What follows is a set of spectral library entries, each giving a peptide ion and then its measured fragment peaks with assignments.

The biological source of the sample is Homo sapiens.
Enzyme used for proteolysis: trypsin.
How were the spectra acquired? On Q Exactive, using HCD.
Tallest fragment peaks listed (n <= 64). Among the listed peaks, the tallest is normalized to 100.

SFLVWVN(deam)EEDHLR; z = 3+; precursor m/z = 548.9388
101.487 4
102.055 5 immonium E
112.494 1
120.081 15 immonium F
127.087 11
129.102 4
130.065 6
132.081 5
144.081 2
159.091 35 immonium W
162.091 6
170.060 3
175.119 9 y1
185.165 17 int(LV-CO)
186.127 3
187.086 9
197.128 2
207.113 92 a2
207.121 1
207.124 1
213.138 3
213.159 6 int(LV)
217.081 2 int(N(deam)E-CO)
233.164 3
235.107 54 b2
241.133 11
245.076 2 int(N(deam)E)
258.160 41 int(VW-CO)
269.128 3
286.155 24 int(VW)
288.202 4 y2
303.170 3
303.868 2
303.889 2
348.191 23 b3
389.250 3
390.684 3 y6-H2O++
399.238 5 int(LVW)
399.690 2 y6++
425.261 19 y3
447.259 2 b4
457.203 16 y7++
506.738 10 y8++
517.309 2
540.288 6 y4
591.263 22 y9-NH3++
599.776 6 y9++
604.340 11
605.342 12
669.329 13 y5
717.424 3
719.428 2
780.364 1 y6-H2O
798.372 19 y6
811.379 2
813.389 2
895.391 4 y7-H2O
896.373 7 y7-NH3
913.399 100 y7
925.469 1
926.467 3
994.457 4 y8-H2O
1012.467 46 y8
1198.545 9 y9
Probability correct: 99%